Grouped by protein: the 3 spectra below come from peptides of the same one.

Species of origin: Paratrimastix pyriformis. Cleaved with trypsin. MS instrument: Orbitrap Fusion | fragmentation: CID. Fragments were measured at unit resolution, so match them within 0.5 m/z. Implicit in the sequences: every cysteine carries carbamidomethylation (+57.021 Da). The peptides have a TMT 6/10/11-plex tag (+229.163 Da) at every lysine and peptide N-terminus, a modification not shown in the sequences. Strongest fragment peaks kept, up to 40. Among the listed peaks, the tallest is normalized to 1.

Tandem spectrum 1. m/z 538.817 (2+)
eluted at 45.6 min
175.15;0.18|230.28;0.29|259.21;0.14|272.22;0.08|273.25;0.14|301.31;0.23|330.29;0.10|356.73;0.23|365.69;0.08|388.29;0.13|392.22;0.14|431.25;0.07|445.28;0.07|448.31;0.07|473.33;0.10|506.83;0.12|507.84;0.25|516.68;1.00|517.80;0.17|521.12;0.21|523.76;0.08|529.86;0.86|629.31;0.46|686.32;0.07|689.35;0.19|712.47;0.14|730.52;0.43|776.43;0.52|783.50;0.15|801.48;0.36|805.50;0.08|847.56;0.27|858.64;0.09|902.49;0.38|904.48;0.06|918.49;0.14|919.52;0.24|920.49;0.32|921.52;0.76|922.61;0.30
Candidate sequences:
1. ASGALTATR: 99%
What each peak is: {"prec-H2O²⁺": 529.86, "y8": 776.43, "b5": 629.31, "b6": 730.52, "b8": 902.49, "b7": 801.48, "b1": 301.31, "y7": 689.35, "y1": 175.15, "b7-H2O": 783.50, "y2-NH3": 259.21, "a1": 273.25, "b6-H2O": 712.47, "b2": 388.29, "y5-H2O²⁺": 272.22, "y4": 448.31, "b3": 445.28, "y4-NH3": 431.25}

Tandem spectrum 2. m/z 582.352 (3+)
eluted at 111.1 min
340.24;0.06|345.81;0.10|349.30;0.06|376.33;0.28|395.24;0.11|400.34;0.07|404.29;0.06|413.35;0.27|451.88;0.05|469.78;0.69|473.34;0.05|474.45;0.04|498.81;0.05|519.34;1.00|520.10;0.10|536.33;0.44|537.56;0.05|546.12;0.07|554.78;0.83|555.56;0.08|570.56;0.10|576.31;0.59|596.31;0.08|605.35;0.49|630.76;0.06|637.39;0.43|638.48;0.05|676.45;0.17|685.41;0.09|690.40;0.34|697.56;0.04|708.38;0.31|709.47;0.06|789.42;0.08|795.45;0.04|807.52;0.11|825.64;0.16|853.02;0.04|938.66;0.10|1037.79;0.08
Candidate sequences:
1. AVPSLQLVATCK: 99%
What each peak is: {"b8²⁺": 519.34, "b9²⁺": 554.78, "b7²⁺": 469.78, "prec-H2O³⁺": 576.31, "b10²⁺": 605.35, "y2": 536.33, "y3": 637.39, "y4-H2O": 690.40, "y4": 708.38, "y1": 376.33, "b6²⁺": 413.35, "b11-H2O²⁺": 676.45, "b6": 825.64, "y5": 807.52, "b7": 938.66, "b11²⁺": 685.41, "y5-H2O": 789.42, "b8": 1037.79, "b9-H2O²⁺": 546.12, "b2": 400.34, "y4+i": 709.47, "y6-H2O²⁺": 451.88, "y3+i": 638.48, "b5": 697.56}

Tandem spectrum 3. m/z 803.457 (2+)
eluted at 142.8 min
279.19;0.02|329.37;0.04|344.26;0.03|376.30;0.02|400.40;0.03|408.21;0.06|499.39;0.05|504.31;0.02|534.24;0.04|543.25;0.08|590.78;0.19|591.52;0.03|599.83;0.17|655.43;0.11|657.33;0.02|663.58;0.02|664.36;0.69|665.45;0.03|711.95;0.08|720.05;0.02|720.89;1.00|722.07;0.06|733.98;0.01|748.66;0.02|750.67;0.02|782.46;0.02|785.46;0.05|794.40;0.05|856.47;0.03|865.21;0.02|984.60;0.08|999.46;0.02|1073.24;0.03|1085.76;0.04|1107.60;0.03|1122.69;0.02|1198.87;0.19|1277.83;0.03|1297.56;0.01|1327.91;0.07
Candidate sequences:
1. VAVGTQAQTIEIF: 99%
What each peak is: {"b10": 1198.87, "b8": 984.60, "b11": 1327.91, "y3": 408.21, "b3": 499.39, "b6": 785.46, "b1": 329.37, "b9": 1085.76, "b7": 856.47, "y12": 1277.83, "b2": 400.40, "y10": 1107.60, "b5": 657.33, "y2": 279.19}

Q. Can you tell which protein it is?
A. Microtubule-associated protein (PAPYR_3485, A0ABQ8USV7).

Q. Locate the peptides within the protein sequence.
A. ASGALTATR (351-359), VAVGTQAQTIEIF (668-680), AVPSLQLVATCK (681-692).

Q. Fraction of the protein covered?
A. The sequence coverage is 34 of 841 residues, equal to 4%.